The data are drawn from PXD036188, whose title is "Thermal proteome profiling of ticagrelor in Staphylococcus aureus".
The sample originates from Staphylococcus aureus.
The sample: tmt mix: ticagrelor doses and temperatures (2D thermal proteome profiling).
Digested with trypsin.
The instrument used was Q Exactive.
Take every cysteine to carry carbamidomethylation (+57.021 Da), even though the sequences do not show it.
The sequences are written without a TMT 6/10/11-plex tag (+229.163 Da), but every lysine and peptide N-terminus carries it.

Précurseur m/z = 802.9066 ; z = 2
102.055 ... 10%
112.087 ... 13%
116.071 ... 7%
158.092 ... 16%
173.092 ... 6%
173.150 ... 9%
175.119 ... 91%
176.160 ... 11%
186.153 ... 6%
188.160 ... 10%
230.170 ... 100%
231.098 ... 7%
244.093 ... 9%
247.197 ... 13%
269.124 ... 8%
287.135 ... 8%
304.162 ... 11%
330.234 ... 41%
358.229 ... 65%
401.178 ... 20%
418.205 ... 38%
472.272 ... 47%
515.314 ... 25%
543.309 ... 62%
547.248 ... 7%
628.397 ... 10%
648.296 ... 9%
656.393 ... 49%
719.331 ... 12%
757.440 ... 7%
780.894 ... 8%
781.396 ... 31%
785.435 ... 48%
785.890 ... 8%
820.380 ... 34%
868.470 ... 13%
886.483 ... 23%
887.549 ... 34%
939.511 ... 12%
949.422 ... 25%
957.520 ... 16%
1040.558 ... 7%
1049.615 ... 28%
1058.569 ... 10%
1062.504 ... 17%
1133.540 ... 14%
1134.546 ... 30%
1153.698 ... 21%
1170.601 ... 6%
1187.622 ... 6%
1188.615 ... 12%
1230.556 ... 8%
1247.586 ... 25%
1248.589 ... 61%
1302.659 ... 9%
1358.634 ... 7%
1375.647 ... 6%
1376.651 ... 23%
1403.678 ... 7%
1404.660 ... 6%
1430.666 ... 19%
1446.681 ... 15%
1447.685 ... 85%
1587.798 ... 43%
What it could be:
1. QNAIETATENER [99%]
Modifications: only the fixed ones
Calculated monoisotopic mass: 1603.8005 Da
Error: -1.1 ppm
Matched intensity: 63%
From protein: TelA-like protein SAV1406 (SAV1406, P60107)
Protein's organism: Staphylococcus aureus
Interpreted peaks: 102.06 imm E | 112.09 imm R-17 | 158.09 y1-17 | 173.09 int TA | 175.12 y1 | 230.17 whole tag | 231.10 int ET | 244.09 int EN | 287.14 y2-17 | 304.16 y2 | 330.23 a1 | 358.23 b1 | 401.18 y3-17 | 418.21 y3 | 472.27 b2 | 515.31 a3 | 543.31 b3 | 547.25 y4 | 628.40 a4 | 648.30 y5 | 656.39 b4 | 719.33 y6 | 757.44 a5 | 785.44 b5 | 820.38 y7 | 868.47 b6-18 | 886.48 b6 | 939.51 b7-18 | 949.42 y8 | 957.52 b7 | 1040.56 b8-18 | 1058.57 b8 | 1062.50 y9 | 1133.54 y10 | 1230.56 y11-17 | 1247.59 y11